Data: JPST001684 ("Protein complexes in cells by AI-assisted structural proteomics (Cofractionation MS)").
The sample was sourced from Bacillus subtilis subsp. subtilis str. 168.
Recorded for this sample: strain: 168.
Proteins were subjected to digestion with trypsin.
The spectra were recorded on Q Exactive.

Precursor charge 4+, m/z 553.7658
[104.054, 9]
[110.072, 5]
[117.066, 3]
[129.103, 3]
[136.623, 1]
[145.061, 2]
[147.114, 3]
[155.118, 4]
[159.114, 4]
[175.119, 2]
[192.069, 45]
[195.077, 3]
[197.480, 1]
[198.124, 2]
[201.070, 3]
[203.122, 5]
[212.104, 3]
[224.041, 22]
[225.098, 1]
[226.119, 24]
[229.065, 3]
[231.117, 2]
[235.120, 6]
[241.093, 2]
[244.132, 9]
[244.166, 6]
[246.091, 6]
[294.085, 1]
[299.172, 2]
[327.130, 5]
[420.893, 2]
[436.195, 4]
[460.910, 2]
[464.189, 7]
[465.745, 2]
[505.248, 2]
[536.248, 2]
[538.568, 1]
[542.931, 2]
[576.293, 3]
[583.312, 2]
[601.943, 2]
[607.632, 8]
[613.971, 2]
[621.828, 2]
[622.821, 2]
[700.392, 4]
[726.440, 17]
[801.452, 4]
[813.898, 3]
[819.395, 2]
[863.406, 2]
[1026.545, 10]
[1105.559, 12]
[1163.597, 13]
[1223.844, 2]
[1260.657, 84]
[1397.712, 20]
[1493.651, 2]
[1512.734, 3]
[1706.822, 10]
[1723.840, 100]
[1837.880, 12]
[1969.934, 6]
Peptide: GSVMNPNDHPHGGGEGRAPIGR
Probability correct: 99%
Mods: none
Precursor mass error: -0.5 ppm
Explained intensity: 68%
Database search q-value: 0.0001
Protein match: Large ribosomal subunit protein uL2 (rplB, P42919)
Protein positions: 222-243
Species: Bacillus subtilis
Residues whose order the peaks leave open: G1-S2, G12-E15, G16-G21
Ions assigned: 1723.840 -> y17; 1260.657 -> y13; 226.119 -> b3-H2O; 1397.712 -> y14; 726.440 -> y7; 1163.597 -> y12; 1837.880 -> y18; 1026.545 -> y11; 1706.822 -> y17-NH3; 104.054 -> immonium M; 244.132 -> b3; 464.189 -> int PNDH; 235.120 -> int HP; 246.091 -> int MN; 110.072 -> immonium H; 203.122 -> int VM-CO; 327.130 -> int PND; 1512.734 -> y15; 212.104 -> int NP; 117.066 -> a2; 813.898 -> y16^2+; 420.893 -> y13^3+; 175.119 -> y1; 231.117 -> int VM; 145.061 -> b2; 542.931 -> y16^3+; 621.828 -> y13-H2O^2+